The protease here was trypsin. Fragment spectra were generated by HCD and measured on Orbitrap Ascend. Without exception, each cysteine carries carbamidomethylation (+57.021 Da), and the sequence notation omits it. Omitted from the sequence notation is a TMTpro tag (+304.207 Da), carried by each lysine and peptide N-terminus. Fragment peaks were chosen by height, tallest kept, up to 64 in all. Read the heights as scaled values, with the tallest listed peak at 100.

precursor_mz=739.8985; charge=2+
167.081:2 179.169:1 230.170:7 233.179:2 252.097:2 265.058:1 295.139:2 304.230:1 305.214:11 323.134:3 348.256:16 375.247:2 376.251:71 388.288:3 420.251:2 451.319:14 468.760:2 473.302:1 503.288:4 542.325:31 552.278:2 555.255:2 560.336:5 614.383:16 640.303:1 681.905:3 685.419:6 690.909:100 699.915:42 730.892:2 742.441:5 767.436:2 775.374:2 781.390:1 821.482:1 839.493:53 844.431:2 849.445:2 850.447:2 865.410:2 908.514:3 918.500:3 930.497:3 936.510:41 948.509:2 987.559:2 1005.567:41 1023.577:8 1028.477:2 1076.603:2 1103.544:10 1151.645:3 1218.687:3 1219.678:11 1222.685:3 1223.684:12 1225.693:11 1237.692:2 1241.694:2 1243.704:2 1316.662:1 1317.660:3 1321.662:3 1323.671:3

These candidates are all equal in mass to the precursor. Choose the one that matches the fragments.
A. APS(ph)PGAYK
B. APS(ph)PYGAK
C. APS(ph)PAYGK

A (APS(ph)PGAYK).

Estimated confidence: very strong
Marked peaks: 451.319 y1, 614.383 y2, 685.419 y3, 742.441 y4, 839.493 y5, 420.251 y5^2, 1103.544 y7, 552.278 y7^2, 376.251 b1, 473.302 b2, 640.303 b3, 865.410 b6, 1028.477 b7, 908.514 y6-H3PO4, 1005.567 y7-H3PO4, 503.288 y7-H3PO4^2, 542.325 b3-H3PO4, 767.436 b6-H3PO4, 930.497 b7-H3PO4, 348.256 a1, 690.909 p-H3PO4^2, 730.892 p-H2O^2, 265.058 internal PS(ph), 305.214 intact tag